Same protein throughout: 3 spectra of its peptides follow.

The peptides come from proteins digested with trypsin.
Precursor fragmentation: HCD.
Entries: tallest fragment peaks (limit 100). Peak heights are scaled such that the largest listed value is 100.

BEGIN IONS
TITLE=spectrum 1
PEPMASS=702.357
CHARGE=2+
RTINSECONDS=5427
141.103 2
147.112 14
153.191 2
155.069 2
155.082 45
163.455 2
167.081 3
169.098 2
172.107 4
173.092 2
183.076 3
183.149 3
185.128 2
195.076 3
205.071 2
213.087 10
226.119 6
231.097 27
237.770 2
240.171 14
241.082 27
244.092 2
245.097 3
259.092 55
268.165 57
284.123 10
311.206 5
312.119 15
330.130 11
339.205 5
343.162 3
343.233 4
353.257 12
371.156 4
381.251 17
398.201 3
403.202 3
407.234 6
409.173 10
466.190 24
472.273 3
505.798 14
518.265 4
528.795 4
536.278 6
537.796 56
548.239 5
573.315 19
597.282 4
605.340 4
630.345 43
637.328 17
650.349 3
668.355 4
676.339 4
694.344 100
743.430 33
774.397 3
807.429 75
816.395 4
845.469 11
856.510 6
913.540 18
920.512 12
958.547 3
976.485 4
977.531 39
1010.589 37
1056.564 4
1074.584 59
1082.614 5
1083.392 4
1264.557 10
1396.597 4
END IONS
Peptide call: EEAPGLLGTEM[Oxidation]IK
Estimated probability: 0.99
Fragment matches: 147.112 (y_1 +K), 407.234 (y_3 +M[Oxidation]I), 536.278 (y_4 +E), 637.328 (y_5 +T), 694.344 (y_6 +G), 807.429 (y_7 +L), 920.512 (y_8 +L), 977.531 (y_9 +G), 1074.584 (y_10 +P), 537.796 (y_10^2), 573.315 (y_11^2 +A), 259.092 (b_2 +EE), 330.130 (b_3 +A), 597.282 (b_6 +PGL), 343.233 (y_3-CH4SO), 472.273 (y_4-CH4SO), 518.265 (y_4-H2O), 630.345 (y_6-CH4SO), 676.339 (y_6-H2O), 743.430 (y_7-CH4SO), 856.510 (y_8-CH4SO), 913.540 (y_9-CH4SO), 1010.589 (y_10-CH4SO), 505.798 (y_10-CH4SO^2), 528.795 (y_10-H2O^2), 241.082 (b_2-H2O), 312.119 (b_3-H2O), 409.173 (b_4-H2O), 466.190 (b_5-H2O), 231.097 (a_2), 141.103 (int(AP-CO)), 155.082 (int(PG)), 169.098 (int(AP)), 226.119 (int(APG)), 268.165 (int(PGL)), 339.205 (int(APGL)), 381.251 (int(PGLL))

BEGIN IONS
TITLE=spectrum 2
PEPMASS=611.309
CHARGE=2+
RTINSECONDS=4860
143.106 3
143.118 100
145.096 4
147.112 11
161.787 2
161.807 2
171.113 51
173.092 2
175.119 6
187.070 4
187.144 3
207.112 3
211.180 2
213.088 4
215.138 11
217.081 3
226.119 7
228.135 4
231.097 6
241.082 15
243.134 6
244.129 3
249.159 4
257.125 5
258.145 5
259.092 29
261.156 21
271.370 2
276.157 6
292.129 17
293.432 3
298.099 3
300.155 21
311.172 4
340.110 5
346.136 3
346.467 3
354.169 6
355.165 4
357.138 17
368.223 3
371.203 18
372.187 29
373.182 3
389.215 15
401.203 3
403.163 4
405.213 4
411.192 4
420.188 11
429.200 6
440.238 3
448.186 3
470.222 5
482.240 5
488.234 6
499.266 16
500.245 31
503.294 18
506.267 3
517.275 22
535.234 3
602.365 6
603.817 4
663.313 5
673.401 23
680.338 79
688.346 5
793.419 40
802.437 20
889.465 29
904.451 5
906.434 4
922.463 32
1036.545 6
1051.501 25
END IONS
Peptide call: GLEELYQQNK
Estimated probability: 0.99
Fragment matches: 147.112 (y_1 +K), 261.156 (y_2 +N), 389.215 (y_3 +Q), 517.275 (y_4 +Q), 680.338 (y_5 +Y), 793.419 (y_6 +L), 922.463 (y_7 +E), 1051.501 (y_8 +E), 171.113 (b_2 +GL), 300.155 (b_3 +E), 429.200 (b_4 +E), 244.129 (y_2-NH3), 371.203 (y_3-H2O), 372.187 (y_3-NH3), 499.266 (y_4-H2O), 500.245 (y_4-NH3), 663.313 (y_5-NH3), 904.451 (y_7-H2O), 411.192 (b_4-H2O), 143.118 (a_2), 401.203 (a_4), 215.138 (int(LE-CO)), 231.097 (int(EE-CO)), 241.082 (int(EE-H2O)), 243.134 (int(LE)), 257.125 (int(QQ)), 259.092 (int(EE)), 292.129 (int(YQ)), 405.213 (int(LYQ)), 420.188 (int(YQQ))

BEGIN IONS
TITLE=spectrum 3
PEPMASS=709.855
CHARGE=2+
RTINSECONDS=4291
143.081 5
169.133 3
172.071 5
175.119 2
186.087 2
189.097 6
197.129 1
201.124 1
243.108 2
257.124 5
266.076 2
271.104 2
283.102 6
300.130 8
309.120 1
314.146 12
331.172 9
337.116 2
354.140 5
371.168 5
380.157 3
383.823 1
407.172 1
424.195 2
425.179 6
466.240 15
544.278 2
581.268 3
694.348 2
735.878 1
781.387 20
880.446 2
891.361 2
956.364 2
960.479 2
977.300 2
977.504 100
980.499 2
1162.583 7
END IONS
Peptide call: AANGQPVSLDQYR
Estimated probability: 0.99
Fragment matches: 175.119 (y_1 +R), 466.240 (y_3 +QY), 581.268 (y_4 +D), 694.348 (y_5 +L), 781.387 (y_6 +S), 880.446 (y_7 +V), 977.504 (y_8 +P), 1162.583 (y_10 +GQ), 143.081 (b_2 +AA), 257.124 (b_3 +N), 314.146 (b_4 +G), 960.479 (y_8-NH3), 544.278 (y_9-H2O^2), 424.195 (b_5-H2O), 425.179 (b_5-NH3), 169.133 (int(PV-CO)), 172.071 (int(NG)), 186.087 (int(AN)), 197.129 (int(PV)), 201.124 (int(SL)), 243.108 (int(ANG)), 300.130 (int(NGQ)), 371.168 (int(ANGQ))

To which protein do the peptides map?
Glutathione peroxidase (B9G79_15750, A0A1Z3NBU9, Bdellovibrio bacteriovorus).

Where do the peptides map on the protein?
AANGQPVSLDQYR (12-24), GLEELYQQNK (45-54), EEAPGLLGTEMIK (113-125).

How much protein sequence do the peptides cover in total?
Covered: 36 of 161 residues = 22%.